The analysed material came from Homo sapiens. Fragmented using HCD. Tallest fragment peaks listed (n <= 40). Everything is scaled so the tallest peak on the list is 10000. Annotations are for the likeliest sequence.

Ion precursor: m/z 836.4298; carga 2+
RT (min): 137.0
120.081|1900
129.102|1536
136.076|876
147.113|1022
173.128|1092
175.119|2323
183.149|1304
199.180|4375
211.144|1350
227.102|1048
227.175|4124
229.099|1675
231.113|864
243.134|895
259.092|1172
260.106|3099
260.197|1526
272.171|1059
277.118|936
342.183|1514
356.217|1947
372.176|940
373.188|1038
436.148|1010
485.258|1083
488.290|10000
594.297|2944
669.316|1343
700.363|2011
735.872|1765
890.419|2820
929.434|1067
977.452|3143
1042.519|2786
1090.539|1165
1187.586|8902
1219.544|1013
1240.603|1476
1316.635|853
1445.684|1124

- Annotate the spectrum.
  y1 175.119, y8 890.419, y9 977.452, y10 1090.539, y11 1187.586, y11^2 594.297, y12 1316.635, y13 1445.684, b2 227.175, b3 356.217, b4 485.258, a2 199.180, internal PL-CO 183.149, internal PL 211.144, internal EP 227.102, internal LE 243.134, internal EE 259.092, internal LEE 372.176

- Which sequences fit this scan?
    LLEEPLSGEEALTDR (confident)

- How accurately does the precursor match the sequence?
  Theoretical m/z 836.4254; mass error +5.2 ppm.